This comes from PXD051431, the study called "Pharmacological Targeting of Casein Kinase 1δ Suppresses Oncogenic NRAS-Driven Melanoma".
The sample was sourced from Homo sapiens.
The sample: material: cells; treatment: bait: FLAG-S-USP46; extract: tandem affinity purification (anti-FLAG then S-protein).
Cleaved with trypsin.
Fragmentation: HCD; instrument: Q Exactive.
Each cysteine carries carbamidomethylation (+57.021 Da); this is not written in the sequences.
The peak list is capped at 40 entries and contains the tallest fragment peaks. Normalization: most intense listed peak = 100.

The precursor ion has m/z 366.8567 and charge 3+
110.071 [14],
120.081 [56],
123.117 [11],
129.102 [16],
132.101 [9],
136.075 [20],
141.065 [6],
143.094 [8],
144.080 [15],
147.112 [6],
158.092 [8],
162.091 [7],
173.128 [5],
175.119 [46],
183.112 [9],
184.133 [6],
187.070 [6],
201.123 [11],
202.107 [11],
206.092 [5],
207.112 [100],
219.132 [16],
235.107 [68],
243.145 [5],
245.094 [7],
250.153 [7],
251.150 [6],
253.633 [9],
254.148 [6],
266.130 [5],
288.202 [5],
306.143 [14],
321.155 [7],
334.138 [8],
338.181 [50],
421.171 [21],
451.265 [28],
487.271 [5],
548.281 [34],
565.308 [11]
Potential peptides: {"SFADINLYR": "confident"}
PTMs: none | Precursor mass error: -2.1 ppm | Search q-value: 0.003 | Observed mass: 1097.548 Da | Residues whose order the peaks leave open: S1-F2
Peak assignments: {"y1 +R": 175.119, "y2 +Y": 338.181, "y3 +L": 451.265, "y4 +N": 565.308, "b2 +SF": 235.107, "b3 +A": 306.143, "b4 +D": 421.171, "y1-NH3": 158.092, "y2-NH3": 321.155, "y4-NH3": 548.281, "a2": 207.112, "internal AD": 187.070, "internal FAD": 334.138, "imm(F)": 120.081, "imm(Y)": 136.075}